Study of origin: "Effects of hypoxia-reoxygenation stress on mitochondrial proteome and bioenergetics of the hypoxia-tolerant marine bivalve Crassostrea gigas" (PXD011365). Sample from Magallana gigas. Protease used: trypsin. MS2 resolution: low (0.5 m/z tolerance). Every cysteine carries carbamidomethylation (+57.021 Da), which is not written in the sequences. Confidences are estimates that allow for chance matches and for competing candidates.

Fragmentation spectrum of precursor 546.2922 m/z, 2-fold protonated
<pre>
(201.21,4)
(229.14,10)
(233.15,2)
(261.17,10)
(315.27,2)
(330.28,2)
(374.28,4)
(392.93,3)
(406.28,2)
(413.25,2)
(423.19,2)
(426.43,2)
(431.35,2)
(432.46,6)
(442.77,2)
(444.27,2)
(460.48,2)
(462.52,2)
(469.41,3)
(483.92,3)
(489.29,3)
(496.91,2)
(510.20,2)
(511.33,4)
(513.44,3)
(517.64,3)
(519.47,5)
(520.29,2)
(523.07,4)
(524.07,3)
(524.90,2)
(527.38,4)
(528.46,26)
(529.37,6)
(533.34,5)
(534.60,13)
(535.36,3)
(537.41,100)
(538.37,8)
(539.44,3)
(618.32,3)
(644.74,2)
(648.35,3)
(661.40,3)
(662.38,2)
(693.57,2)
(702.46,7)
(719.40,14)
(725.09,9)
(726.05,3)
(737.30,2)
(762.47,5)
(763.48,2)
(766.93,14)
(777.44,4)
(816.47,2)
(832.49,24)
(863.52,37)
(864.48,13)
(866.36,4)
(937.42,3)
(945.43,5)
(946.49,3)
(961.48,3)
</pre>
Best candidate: VETTQCLLK
Probability: 0.99
Next best: n/a
Chemical formula: C46H82N12O16S | Calculated mass: 1090.5692 Da | Precursor mass error: +0.6 ppm | Explained intensity: 53% | Backbone bonds with an ion: 7 of 8 | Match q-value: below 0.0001
Peak assignments:
<pre>
(201.21,4) <a2+>
(229.14,10) <b2+>
(233.15,2) <none>
(261.17,10) <none>
(315.27,2) <none>
(330.28,2) <b3+>
(374.28,4) <none>
(392.93,3) <none>
(406.28,2) <none>
(413.25,2) <b4-H2O+>
(423.19,2) <none>
(426.43,2) <none>
(431.35,2) <b4+>
(432.46,6) <none>
(442.77,2) <none>
(444.27,2) <none>
(460.48,2) <none>
(462.52,2) <none>
(469.41,3) <none>
(483.92,3) <none>
(489.29,3) <none>
(496.91,2) <none>
(510.20,2) <none>
(511.33,4) <none>
(513.44,3) <none>
(517.64,3) <none>
(519.47,5) <none>
(520.29,2) <none>
(523.07,4) <none>
(524.07,3) <none>
(524.90,2) <none>
(527.38,4) <none>
(528.46,26) <none>
(529.37,6) <none>
(533.34,5) <y4+>
(534.60,13) <none>
(535.36,3) <none>
(537.41,100) <prec-H2O++>
(538.37,8) <none>
(539.44,3) <none>
(618.32,3) <none>
(644.74,2) <none>
(648.35,3) <none>
(661.40,3) <y5+>
(662.38,2) <y5+ 13C>
(693.57,2) <none>
(702.46,7) <none>
(719.40,14) <b6+>
(725.09,9) <none>
(726.05,3) <none>
(737.30,2) <none>
(762.47,5) <y6+>
(763.48,2) <y6+ 13C>
(766.93,14) <none>
(777.44,4) <none>
(816.47,2) <none>
(832.49,24) <b7+>
(863.52,37) <y7+>
(864.48,13) <y7+ 13C>
(866.36,4) <none>
(937.42,3) <none>
(945.43,5) <b8+>
(946.49,3) <b8+ 13C>
(961.48,3) <none>
</pre>